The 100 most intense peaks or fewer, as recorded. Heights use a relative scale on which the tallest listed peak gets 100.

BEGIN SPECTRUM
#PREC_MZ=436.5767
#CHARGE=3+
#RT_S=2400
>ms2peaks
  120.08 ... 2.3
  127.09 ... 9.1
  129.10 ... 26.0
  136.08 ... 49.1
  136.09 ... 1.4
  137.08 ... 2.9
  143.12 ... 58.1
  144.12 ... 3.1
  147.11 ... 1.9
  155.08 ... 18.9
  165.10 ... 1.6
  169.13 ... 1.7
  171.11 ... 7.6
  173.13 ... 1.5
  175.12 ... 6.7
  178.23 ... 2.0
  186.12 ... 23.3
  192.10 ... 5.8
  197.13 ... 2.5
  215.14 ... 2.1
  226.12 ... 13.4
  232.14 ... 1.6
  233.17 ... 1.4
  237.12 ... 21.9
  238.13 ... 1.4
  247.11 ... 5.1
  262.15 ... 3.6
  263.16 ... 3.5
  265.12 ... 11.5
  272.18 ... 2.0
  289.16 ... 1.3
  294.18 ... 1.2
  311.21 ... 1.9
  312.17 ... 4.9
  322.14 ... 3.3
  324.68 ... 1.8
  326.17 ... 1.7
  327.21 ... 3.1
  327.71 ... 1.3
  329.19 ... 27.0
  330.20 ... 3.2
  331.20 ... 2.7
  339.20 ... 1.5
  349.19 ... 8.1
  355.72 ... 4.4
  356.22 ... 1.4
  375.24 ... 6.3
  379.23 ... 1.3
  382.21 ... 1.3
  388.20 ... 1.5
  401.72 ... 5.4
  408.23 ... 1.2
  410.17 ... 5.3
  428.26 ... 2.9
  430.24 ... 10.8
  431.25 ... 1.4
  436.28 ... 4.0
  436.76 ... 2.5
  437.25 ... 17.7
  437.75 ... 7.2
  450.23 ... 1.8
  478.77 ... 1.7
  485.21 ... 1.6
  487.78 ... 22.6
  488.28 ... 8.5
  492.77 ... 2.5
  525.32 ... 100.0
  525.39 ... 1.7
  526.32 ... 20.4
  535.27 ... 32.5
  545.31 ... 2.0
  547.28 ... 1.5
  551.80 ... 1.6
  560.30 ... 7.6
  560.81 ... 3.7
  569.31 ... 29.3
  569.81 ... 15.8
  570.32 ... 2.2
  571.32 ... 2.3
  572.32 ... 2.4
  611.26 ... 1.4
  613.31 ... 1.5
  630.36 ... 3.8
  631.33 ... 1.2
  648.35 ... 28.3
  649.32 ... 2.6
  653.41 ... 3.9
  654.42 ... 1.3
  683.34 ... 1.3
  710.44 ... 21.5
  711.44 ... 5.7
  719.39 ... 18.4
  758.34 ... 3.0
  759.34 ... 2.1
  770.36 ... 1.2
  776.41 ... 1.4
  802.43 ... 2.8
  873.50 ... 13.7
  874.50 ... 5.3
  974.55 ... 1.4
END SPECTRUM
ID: GLYTYGKPVPGR
Posterior probability: 99%
PTMs: none
Error: +3.7 ppm
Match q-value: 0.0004
From protein: Alpha-2-macroglobulin (A2M, Q7SIH1)
Precursor neutral mass: 1306.708 Da
Termini: one end was not made by the enzyme
Peak annotations:
- 127.09: int. PG-CO
- 136.08: immonium Y
- 137.08: immonium Y isotope
- 143.12: a2
- 144.12: a2 isotope
- 155.08: int. PG
- 165.10: y3++
- 169.13: int. PV-CO
- 171.11: b2
- 175.12: y1
- 186.12: int. GK
- 197.13: int. PV
- 232.14: y2
- 237.12: int. YT-CO
- 238.13: int. YT-CO isotope
- 247.11: int. YT-H2O
- 263.16: y5++
- 265.12: int. YT
- 294.18: int. PVP
- 312.17: y3-NH3
- 322.14: int. TYG
- 327.21: y6++
- 327.71: y6++ isotope
- 329.19: y3
- 330.20: y3 isotope
- 349.19: int. YGK
- 355.72: y7++
- 356.22: y7++ isotope
- 428.26: y4
- 450.23: int. TYGK
- 478.77: y9-H2O++
- 485.21: int. YTYG
- 487.78: y9++
- 488.28: y9++ isotope
- 525.32: y5
- 526.32: y5 isotope
- 560.30: y10-H2O++
- 560.81: y10-H2O++ isotope
- 569.31: y10++
- 569.81: y10++ isotope
- 570.32: y10++ 2nd isotope
- 653.41: y6
- 710.44: y7
- 711.44: y7 isotope
- 873.50: y8
- 874.50: y8 isotope
- 974.55: y9

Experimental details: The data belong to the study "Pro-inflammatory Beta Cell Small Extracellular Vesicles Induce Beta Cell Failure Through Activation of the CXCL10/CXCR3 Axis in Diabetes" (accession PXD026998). Sampled organism(s): Mus musculus. The sample: strain: MIN6; material: small extracellular vesicles from beta cells; treatment: pro-inflammatory cytokines. The enzyme used for digestion was trypsin. Tandem mass spectra were obtained on Orbitrap Fusion Lumos by means of HCD fragmentation.